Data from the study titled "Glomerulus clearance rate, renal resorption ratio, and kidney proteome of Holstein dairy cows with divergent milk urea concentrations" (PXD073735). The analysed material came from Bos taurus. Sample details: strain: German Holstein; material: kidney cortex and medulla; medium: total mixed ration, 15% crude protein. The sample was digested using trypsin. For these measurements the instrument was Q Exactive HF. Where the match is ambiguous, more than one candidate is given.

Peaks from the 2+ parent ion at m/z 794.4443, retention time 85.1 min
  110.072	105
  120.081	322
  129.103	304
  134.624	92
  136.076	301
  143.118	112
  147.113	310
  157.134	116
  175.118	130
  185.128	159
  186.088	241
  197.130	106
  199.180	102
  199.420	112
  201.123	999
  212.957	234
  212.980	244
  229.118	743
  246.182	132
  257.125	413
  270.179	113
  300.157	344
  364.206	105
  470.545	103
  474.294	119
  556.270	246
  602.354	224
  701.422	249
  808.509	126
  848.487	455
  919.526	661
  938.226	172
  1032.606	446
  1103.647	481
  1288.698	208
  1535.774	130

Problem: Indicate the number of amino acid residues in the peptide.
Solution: 15 residues in total.

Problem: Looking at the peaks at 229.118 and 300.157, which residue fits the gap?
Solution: Observed 71.039, residue mass 71.037, matched to alanine (A).

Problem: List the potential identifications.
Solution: DIAGQALAFVQDLVK - very strong

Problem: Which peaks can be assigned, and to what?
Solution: 120.081 immonium F, 129.103 y1-H2O, 147.113 y1, 157.134 IA-CO internal, 185.128 IA internal, 186.088 GQ internal, 201.123 a2, 229.118 b2, 246.182 y2, 257.125 AGQ internal, 300.157 b3, 474.294 y4, 556.270 b6, 602.354 y5, 701.422 y6, 848.487 y7, 919.526 y8, 1032.606 y9, 1103.647 y10

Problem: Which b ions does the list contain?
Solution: b2, b3 and b6.

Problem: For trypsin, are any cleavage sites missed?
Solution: None.